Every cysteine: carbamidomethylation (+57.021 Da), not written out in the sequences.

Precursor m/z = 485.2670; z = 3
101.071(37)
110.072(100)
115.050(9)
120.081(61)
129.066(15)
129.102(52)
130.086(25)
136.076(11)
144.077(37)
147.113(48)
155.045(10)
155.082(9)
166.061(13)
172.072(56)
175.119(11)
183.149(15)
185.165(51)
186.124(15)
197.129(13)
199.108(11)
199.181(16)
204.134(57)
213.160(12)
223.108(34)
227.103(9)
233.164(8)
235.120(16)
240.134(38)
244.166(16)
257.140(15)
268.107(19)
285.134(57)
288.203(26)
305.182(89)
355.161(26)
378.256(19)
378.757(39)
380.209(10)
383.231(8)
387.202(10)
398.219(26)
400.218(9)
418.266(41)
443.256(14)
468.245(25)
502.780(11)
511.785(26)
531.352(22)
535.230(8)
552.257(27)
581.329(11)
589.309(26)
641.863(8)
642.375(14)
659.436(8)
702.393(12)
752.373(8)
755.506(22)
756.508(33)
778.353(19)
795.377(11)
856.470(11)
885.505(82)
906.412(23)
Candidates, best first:
  [Carbamyl]-QLFHPEQLITGK | 70%
  [Carbamyl]-QIFHPEQLITGK | 30%
These differ only by I and L, which have the same mass.
Explained peaks for the leading candidate: 101.071 immonium Q, 110.072 immonium H, 120.081 immonium F, 129.102 y1-H2O, 130.086 y1-NH3, 144.077 a1, 147.113 y1, 172.072 b1, 186.124 y2-H2O, 199.108 PE-CO internal, 204.134 y2, 227.103 PE internal, 235.120 HP internal, 257.140 FH-CO internal, 285.134 FH internal, 305.182 y3, 355.161 PEQ internal, 398.219 LFH internal, 418.266 y4, 443.256 y8^2, 468.245 PEQL internal, 502.780 y9-H2O^2, 511.785 y9^2, 531.352 y5, 552.257 b4-NH3, 581.329 PEQLI internal, 641.863 y11^2, 778.353 b6-NH3, 795.377 b6, 885.505 y8, 906.412 b7-NH3

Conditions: Organism: Homo sapiens. Sample details: material: cell line; strain: SNU119. enzyme=trypsin. Peptides were fragmented with HCD.